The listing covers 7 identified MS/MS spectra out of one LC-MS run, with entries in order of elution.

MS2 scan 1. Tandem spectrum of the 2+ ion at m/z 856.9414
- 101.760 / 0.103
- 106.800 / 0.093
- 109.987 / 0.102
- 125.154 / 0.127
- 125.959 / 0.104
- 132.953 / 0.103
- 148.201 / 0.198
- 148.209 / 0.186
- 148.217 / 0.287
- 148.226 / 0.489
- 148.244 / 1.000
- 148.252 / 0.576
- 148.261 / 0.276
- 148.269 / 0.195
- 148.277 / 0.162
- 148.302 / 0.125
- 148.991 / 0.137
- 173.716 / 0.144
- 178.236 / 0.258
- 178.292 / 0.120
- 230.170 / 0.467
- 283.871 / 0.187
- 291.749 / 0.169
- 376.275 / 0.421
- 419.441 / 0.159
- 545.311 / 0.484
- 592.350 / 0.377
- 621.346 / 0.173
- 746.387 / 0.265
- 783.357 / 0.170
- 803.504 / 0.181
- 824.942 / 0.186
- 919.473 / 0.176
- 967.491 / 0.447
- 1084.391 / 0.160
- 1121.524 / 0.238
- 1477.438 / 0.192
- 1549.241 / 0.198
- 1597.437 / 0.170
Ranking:
1) [+229.1629]-SIDSNPYDTDK[+229.1629] - 90%
Modified residues: a TMT 6/10/11-plex tag on the N-terminus and a TMT 6/10/11-plex tag on K11 | Monoisotopic mass: 1711.8670 Da | Bond coverage: 4 of 10 | Protein match: Vesicle-fusing ATPase (NSF, A0ABI7Y1H0) | Taxon: Felis catus
Assigned peaks:
- 101.760 / 0.103 <?>
- 106.800 / 0.093 <?>
- 109.987 / 0.102 <?>
- 125.154 / 0.127 <?>
- 125.959 / 0.104 <?>
- 132.953 / 0.103 <?>
- 148.201 / 0.198 <?>
- 148.209 / 0.186 <?>
- 148.217 / 0.287 <?>
- 148.226 / 0.489 <?>
- 148.244 / 1.000 <?>
- 148.252 / 0.576 <?>
- 148.261 / 0.276 <?>
- 148.269 / 0.195 <?>
- 148.277 / 0.162 <?>
- 148.302 / 0.125 <?>
- 148.991 / 0.137 <?>
- 173.716 / 0.144 <?>
- 178.236 / 0.258 <?>
- 178.292 / 0.120 <?>
- 230.170 / 0.467 <cleaved tag>
- 283.871 / 0.187 <?>
- 291.749 / 0.169 <?>
- 376.275 / 0.421 <y1>
- 419.441 / 0.159 <?>
- 545.311 / 0.484 <b3>
- 592.350 / 0.377 <y3>
- 621.346 / 0.173 <?>
- 746.387 / 0.265 <b5>
- 783.357 / 0.170 <?>
- 803.504 / 0.181 <?>
- 824.942 / 0.186 <?>
- 919.473 / 0.176 <?>
- 967.491 / 0.447 <y6>
- 1084.391 / 0.160 <?>
- 1121.524 / 0.238 <b8>
- 1477.438 / 0.192 <?>
- 1549.241 / 0.198 <?>
- 1597.437 / 0.170 <?>

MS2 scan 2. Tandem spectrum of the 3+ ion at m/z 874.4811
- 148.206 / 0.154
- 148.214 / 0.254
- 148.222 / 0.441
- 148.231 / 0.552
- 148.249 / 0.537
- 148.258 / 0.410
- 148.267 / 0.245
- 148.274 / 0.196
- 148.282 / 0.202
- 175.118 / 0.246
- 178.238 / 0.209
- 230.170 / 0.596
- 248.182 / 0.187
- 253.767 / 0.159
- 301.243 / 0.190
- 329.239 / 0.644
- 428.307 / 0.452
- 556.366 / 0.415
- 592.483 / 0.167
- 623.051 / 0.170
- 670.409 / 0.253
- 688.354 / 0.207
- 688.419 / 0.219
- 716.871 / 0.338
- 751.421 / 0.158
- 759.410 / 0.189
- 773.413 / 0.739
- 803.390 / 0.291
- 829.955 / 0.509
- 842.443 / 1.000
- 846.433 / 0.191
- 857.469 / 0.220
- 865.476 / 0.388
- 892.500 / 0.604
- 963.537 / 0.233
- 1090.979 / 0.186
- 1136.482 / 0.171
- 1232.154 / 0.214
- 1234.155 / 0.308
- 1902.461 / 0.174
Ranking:
1) [+229.1629]-DSGEK[+229.1629]EPSSGLLAPQGPLGAPR - 90%
Modified residues: a TMT 6/10/11-plex tag on the N-terminus and a TMT 6/10/11-plex tag on K5 | Monoisotopic mass: 2620.4226 Da | Bond coverage: 6 of 21 | Protein match: Protein phosphatase 6 regulatory subunit 1 (PPP6R1, A0ABI8AR28) | Taxon: Felis catus
Assigned peaks:
- 148.206 / 0.154 <?>
- 148.214 / 0.254 <?>
- 148.222 / 0.441 <?>
- 148.231 / 0.552 <?>
- 148.249 / 0.537 <?>
- 148.258 / 0.410 <?>
- 148.267 / 0.245 <?>
- 148.274 / 0.196 <?>
- 148.282 / 0.202 <?>
- 175.118 / 0.246 <y1>
- 178.238 / 0.209 <?>
- 230.170 / 0.596 <cleaved tag>
- 248.182 / 0.187 <?>
- 253.767 / 0.159 <?>
- 301.243 / 0.190 <?>
- 329.239 / 0.644 <?>
- 428.307 / 0.452 <?>
- 556.366 / 0.415 <?>
- 592.483 / 0.167 <?>
- 623.051 / 0.170 <?>
- 670.409 / 0.253 <?>
- 688.354 / 0.207 <b9++>
- 688.419 / 0.219 <?>
- 716.871 / 0.338 <b10++>
- 751.421 / 0.158 <?>
- 759.410 / 0.189 <?>
- 773.413 / 0.739 <b11++>
- 803.390 / 0.291 <?>
- 829.955 / 0.509 <b12++>
- 842.443 / 1.000 <?>
- 846.433 / 0.191 <?>
- 857.469 / 0.220 <?>
- 865.476 / 0.388 <b13++>
- 892.500 / 0.604 <y9>
- 963.537 / 0.233 <y10>
- 1090.979 / 0.186 <?>
- 1136.482 / 0.171 <?>
- 1232.154 / 0.214 <?>
- 1234.155 / 0.308 <?>
- 1902.461 / 0.174 <?>

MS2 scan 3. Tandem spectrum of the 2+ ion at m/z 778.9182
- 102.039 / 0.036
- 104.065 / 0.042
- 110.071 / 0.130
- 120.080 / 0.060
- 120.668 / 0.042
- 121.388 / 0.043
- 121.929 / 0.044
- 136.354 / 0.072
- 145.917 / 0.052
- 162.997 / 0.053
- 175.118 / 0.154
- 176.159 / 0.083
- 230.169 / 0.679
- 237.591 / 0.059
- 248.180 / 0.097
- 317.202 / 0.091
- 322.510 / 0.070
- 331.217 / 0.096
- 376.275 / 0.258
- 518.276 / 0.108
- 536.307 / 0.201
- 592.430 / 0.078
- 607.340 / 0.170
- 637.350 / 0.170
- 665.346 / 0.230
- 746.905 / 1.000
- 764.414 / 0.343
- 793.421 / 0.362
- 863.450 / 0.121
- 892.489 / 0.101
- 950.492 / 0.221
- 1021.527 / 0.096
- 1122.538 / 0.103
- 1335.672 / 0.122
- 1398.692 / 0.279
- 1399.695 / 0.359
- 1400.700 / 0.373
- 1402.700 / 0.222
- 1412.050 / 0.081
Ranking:
1) [+229.1629]-SSGGFVWAC[+57.0215]K[+229.1629] - 99%
Modified residues: a TMT 6/10/11-plex tag on the N-terminus, carbamidomethylation on C9 and a TMT 6/10/11-plex tag on K10 | Monoisotopic mass: 1555.8223 Da | Bond coverage: 7 of 9 | Protein match: Isocitrate dehydrogenase [NADP] (IDH2, A0ABI7YM89) | Taxon: Felis catus
Assigned peaks:
- 102.039 / 0.036 <?>
- 104.065 / 0.042 <?>
- 110.071 / 0.130 <?>
- 120.080 / 0.060 <immonium F>
- 120.668 / 0.042 <?>
- 121.388 / 0.043 <?>
- 121.929 / 0.044 <?>
- 136.354 / 0.072 <?>
- 145.917 / 0.052 <?>
- 162.997 / 0.053 <?>
- 175.118 / 0.154 <?>
- 176.159 / 0.083 <?>
- 230.169 / 0.679 <cleaved tag>
- 237.591 / 0.059 <?>
- 248.180 / 0.097 <?>
- 317.202 / 0.091 <b1>
- 322.510 / 0.070 <?>
- 331.217 / 0.096 <?>
- 376.275 / 0.258 <y1>
- 518.276 / 0.108 <b4>
- 536.307 / 0.201 <y2>
- 592.430 / 0.078 <?>
- 607.340 / 0.170 <y3>
- 637.350 / 0.170 <a5>
- 665.346 / 0.230 <b5>
- 746.905 / 1.000 <?>
- 764.414 / 0.343 <b6>
- 793.421 / 0.362 <y4>
- 863.450 / 0.121 <?>
- 892.489 / 0.101 <y5>
- 950.492 / 0.221 <b7>
- 1021.527 / 0.096 <b8>
- 1122.538 / 0.103 <?>
- 1335.672 / 0.122 <?>
- 1398.692 / 0.279 <?>
- 1399.695 / 0.359 <?>
- 1400.700 / 0.373 <?>
- 1402.700 / 0.222 <?>
- 1412.050 / 0.081 <?>

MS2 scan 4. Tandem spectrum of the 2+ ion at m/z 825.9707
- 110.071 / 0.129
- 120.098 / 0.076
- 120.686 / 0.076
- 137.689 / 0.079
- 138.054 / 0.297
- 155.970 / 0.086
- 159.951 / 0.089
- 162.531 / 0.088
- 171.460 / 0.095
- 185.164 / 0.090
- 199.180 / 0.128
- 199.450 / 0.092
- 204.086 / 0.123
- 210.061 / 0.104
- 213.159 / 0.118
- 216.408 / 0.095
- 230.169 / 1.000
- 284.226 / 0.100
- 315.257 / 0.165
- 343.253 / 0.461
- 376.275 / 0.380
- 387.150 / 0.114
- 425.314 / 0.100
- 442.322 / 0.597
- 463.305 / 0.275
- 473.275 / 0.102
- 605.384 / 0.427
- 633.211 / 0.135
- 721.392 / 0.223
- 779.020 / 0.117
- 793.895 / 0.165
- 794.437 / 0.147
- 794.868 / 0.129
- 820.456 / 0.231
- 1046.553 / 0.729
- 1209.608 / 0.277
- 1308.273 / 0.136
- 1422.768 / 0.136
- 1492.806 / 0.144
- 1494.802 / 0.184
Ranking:
1) [+229.1629]-LVYPEVEESK[+229.1629] - 99%
Modified residues: a TMT 6/10/11-plex tag on the N-terminus and a TMT 6/10/11-plex tag on K10 | Monoisotopic mass: 1649.9282 Da | Bond coverage: 7 of 9 | Protein match: Sodium/nucleoside cotransporter (SLC28A1, A0ABI7YTL7) | Taxon: Felis catus
Assigned peaks:
- 110.071 / 0.129 <?>
- 120.098 / 0.076 <?>
- 120.686 / 0.076 <?>
- 137.689 / 0.079 <?>
- 138.054 / 0.297 <?>
- 155.970 / 0.086 <?>
- 159.951 / 0.089 <?>
- 162.531 / 0.088 <?>
- 171.460 / 0.095 <?>
- 185.164 / 0.090 <?>
- 199.180 / 0.128 <?>
- 199.450 / 0.092 <?>
- 204.086 / 0.123 <?>
- 210.061 / 0.104 <?>
- 213.159 / 0.118 <?>
- 216.408 / 0.095 <?>
- 230.169 / 1.000 <cleaved tag>
- 284.226 / 0.100 <?>
- 315.257 / 0.165 <a1>
- 343.253 / 0.461 <b1>
- 376.275 / 0.380 <y1>
- 387.150 / 0.114 <?>
- 425.314 / 0.100 <?>
- 442.322 / 0.597 <b2>
- 463.305 / 0.275 <y2>
- 473.275 / 0.102 <?>
- 605.384 / 0.427 <b3>
- 633.211 / 0.135 <?>
- 721.392 / 0.223 <y4>
- 779.020 / 0.117 <?>
- 793.895 / 0.165 <?>
- 794.437 / 0.147 <?>
- 794.868 / 0.129 <?>
- 820.456 / 0.231 <y5>
- 1046.553 / 0.729 <y7>
- 1209.608 / 0.277 <y8>
- 1308.273 / 0.136 <?>
- 1422.768 / 0.136 <?>
- 1492.806 / 0.144 <?>
- 1494.802 / 0.184 <?>

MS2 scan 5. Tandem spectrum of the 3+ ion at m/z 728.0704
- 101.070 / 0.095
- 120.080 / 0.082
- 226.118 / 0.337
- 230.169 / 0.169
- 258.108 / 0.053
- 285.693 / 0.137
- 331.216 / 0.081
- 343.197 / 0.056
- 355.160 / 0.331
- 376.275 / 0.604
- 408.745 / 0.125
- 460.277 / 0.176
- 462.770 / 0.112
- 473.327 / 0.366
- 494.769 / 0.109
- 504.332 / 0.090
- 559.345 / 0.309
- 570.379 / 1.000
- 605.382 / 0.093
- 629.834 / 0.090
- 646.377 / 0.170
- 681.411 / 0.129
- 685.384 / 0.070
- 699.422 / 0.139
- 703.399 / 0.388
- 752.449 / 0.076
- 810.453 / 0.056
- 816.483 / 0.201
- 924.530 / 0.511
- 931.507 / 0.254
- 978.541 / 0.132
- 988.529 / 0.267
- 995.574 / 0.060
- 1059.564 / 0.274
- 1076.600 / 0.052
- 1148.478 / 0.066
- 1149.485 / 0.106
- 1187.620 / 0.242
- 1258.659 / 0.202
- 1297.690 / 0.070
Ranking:
1) [+229.1629]-MVVSGLDGAQAPQEPPK[+229.1629] - 99%
Modified residues: a TMT 6/10/11-plex tag on the N-terminus and a TMT 6/10/11-plex tag on K17 | Monoisotopic mass: 2181.1869 Da | Bond coverage: 14 of 16 | Protein match: Fatty acid synthase (FASN, A0ABI7YDG3) | Taxon: Felis catus
Assigned peaks:
- 101.070 / 0.095 <immonium Q>
- 120.080 / 0.082 <?>
- 226.118 / 0.337 <int PQ>
- 230.169 / 0.169 <cleaved tag>
- 258.108 / 0.053 <int QE>
- 285.693 / 0.137 <y3++>
- 331.216 / 0.081 <?>
- 343.197 / 0.056 <int VVSG>
- 355.160 / 0.331 <int PQE>
- 376.275 / 0.604 <y1>
- 408.745 / 0.125 <?>
- 460.277 / 0.176 <b2>
- 462.770 / 0.112 <y6++>
- 473.327 / 0.366 <y2>
- 494.769 / 0.109 <?>
- 504.332 / 0.090 <?>
- 559.345 / 0.309 <b3>
- 570.379 / 1.000 <y3>
- 605.382 / 0.093 <?>
- 629.834 / 0.090 <?>
- 646.377 / 0.170 <b4>
- 681.411 / 0.129 <y4-H2O>
- 685.384 / 0.070 <b5-H2O>
- 699.422 / 0.139 <y4>
- 703.399 / 0.388 <b5>
- 752.449 / 0.076 <?>
- 810.453 / 0.056 <y5-NH3>
- 816.483 / 0.201 <b6>
- 924.530 / 0.511 <y6>
- 931.507 / 0.254 <b7>
- 978.541 / 0.132 <y7-NH3>
- 988.529 / 0.267 <b8>
- 995.574 / 0.060 <y7>
- 1059.564 / 0.274 <b9>
- 1076.600 / 0.052 <?>
- 1148.478 / 0.066 <?>
- 1149.485 / 0.106 <?>
- 1187.620 / 0.242 <b10>
- 1258.659 / 0.202 <b11>
- 1297.690 / 0.070 <?>

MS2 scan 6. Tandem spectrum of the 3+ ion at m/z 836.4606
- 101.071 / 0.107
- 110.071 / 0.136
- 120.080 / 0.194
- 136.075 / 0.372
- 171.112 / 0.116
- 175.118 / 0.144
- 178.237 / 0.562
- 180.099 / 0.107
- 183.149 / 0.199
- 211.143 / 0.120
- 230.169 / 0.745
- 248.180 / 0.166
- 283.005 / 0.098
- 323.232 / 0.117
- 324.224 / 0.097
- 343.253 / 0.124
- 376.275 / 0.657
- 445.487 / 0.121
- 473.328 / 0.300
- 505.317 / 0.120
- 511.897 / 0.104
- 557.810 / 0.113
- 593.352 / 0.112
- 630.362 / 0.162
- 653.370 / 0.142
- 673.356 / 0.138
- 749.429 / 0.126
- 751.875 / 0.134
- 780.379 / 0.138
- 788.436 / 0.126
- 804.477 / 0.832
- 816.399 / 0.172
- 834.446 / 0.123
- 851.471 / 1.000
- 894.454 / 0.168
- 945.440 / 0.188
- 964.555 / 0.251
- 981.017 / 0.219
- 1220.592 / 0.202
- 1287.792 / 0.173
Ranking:
1) [+229.1629]-ASLESAGGSGSSPILLPTPAVGGPR - 90%
Modified residues: a TMT 6/10/11-plex tag on the N-terminus | Monoisotopic mass: 2506.3594 Da | Bond coverage: 7 of 24 | Protein match: Rhotekin (RTKN, A0ABI7YGN7) | Taxon: Felis catus
Assigned peaks:
- 101.071 / 0.107 <?>
- 110.071 / 0.136 <?>
- 120.080 / 0.194 <?>
- 136.075 / 0.372 <?>
- 171.112 / 0.116 <?>
- 175.118 / 0.144 <y1>
- 178.237 / 0.562 <?>
- 180.099 / 0.107 <?>
- 183.149 / 0.199 <?>
- 211.143 / 0.120 <?>
- 230.169 / 0.745 <cleaved tag>
- 248.180 / 0.166 <?>
- 283.005 / 0.098 <?>
- 323.232 / 0.117 <?>
- 324.224 / 0.097 <?>
- 343.253 / 0.124 <?>
- 376.275 / 0.657 <?>
- 445.487 / 0.121 <?>
- 473.328 / 0.300 <a3>
- 505.317 / 0.120 <?>
- 511.897 / 0.104 <?>
- 557.810 / 0.113 <?>
- 593.352 / 0.112 <?>
- 630.362 / 0.162 <b4>
- 653.370 / 0.142 <y7>
- 673.356 / 0.138 <?>
- 749.429 / 0.126 <?>
- 751.875 / 0.134 <?>
- 780.379 / 0.138 <?>
- 788.436 / 0.126 <b6>
- 804.477 / 0.832 <?>
- 816.399 / 0.172 <?>
- 834.446 / 0.123 <y9-NH3>
- 851.471 / 1.000 <y9>
- 894.454 / 0.168 <?>
- 945.440 / 0.188 <?>
- 964.555 / 0.251 <y10>
- 981.017 / 0.219 <?>
- 1220.592 / 0.202 <b12>
- 1287.792 / 0.173 <?>

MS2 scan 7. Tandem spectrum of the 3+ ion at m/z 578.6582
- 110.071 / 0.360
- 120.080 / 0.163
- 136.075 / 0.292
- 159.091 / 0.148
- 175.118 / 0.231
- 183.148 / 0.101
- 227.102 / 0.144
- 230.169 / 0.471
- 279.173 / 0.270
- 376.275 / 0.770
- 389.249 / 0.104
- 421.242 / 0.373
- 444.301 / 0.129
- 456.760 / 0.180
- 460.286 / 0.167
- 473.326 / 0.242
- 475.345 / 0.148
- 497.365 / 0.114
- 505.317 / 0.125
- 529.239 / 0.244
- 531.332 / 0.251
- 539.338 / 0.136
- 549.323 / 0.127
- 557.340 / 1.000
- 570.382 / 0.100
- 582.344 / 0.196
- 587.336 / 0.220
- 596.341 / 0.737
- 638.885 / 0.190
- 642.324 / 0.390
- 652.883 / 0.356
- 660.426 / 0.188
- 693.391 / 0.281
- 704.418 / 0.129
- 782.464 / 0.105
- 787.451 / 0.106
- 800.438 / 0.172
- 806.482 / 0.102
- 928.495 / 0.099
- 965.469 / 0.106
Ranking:
1) [+229.1629]-TLSPGDQLYEIIR - 99%
Modified residues: a TMT 6/10/11-plex tag on the N-terminus | Monoisotopic mass: 1732.9562 Da | Bond coverage: 6 of 12 | Protein match: Peptidoglycan-recognition protein (PGLYRP1, A0ABI8A6V3) | Taxon: Felis catus
Assigned peaks:
- 110.071 / 0.360 <?>
- 120.080 / 0.163 <?>
- 136.075 / 0.292 <immonium Y>
- 159.091 / 0.148 <?>
- 175.118 / 0.231 <y1>
- 183.148 / 0.101 <?>
- 227.102 / 0.144 <?>
- 230.169 / 0.471 <cleaved tag>
- 279.173 / 0.270 <?>
- 376.275 / 0.770 <?>
- 389.249 / 0.104 <?>
- 421.242 / 0.373 <?>
- 444.301 / 0.129 <b2>
- 456.760 / 0.180 <?>
- 460.286 / 0.167 <?>
- 473.326 / 0.242 <?>
- 475.345 / 0.148 <?>
- 497.365 / 0.114 <?>
- 505.317 / 0.125 <?>
- 529.239 / 0.244 <?>
- 531.332 / 0.251 <b3>
- 539.338 / 0.136 <?>
- 549.323 / 0.127 <?>
- 557.340 / 1.000 <?>
- 570.382 / 0.100 <?>
- 582.344 / 0.196 <?>
- 587.336 / 0.220 <?>
- 596.341 / 0.737 <?>
- 638.885 / 0.190 <?>
- 642.324 / 0.390 <?>
- 652.883 / 0.356 <?>
- 660.426 / 0.188 <?>
- 693.391 / 0.281 <y5>
- 704.418 / 0.129 <?>
- 782.464 / 0.105 <?>
- 787.451 / 0.106 <?>
- 800.438 / 0.172 <b6>
- 806.482 / 0.102 <y6>
- 928.495 / 0.099 <b7>
- 965.469 / 0.106 <?>

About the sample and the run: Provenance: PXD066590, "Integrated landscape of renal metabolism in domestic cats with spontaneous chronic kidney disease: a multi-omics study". Sample origin: Felis catus. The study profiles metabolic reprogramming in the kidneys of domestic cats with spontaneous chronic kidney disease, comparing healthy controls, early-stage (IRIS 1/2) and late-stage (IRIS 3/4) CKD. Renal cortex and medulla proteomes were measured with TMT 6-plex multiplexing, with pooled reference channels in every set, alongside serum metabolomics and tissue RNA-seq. Sample conditions: material: kidney cortex. Cleavage enzyme: trypsin. Mass spectrometer: Orbitrap Fusion Lumos.